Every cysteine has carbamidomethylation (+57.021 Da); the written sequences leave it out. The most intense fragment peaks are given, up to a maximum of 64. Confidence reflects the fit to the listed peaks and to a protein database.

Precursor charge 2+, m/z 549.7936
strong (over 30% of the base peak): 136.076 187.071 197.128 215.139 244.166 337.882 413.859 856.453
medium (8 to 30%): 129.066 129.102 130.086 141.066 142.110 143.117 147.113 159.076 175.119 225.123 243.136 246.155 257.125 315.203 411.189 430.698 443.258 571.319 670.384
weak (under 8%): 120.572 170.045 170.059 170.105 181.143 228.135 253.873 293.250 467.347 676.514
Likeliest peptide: ELGEVQQAPK
Posterior probability: 0.99
Close rivals: none
Formula: C47H79N13O17 | Matched intensity: 60% | Cleavages seen: 7 of 9 | Residues the ladder does not order: E1-L2, G3-E4
Annotated peaks: y1-18 at 129.102, y1-17 at 130.086, y1 at 147.113, internal GE-28 at 159.076, internal GE at 187.071, a2 at 215.139, b2-18 at 225.123, internal VQ at 228.135, b2 at 243.136, y2 at 244.166, internal QQ at 257.125, y3 at 315.203, b4-18 at 411.189, y4 at 443.258, y5 at 571.319, y6 at 670.384, y8 at 856.453

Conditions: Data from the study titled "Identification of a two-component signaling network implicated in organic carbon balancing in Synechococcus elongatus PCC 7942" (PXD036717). The sample originates from Synechococcus elongatus PCC 7942 = FACHB-805. The enzyme used for digestion was trypsin. The experiment used Q Exactive as its mass spectrometer. Fragments with a clear isotope pattern were recalculated as singly charged ions.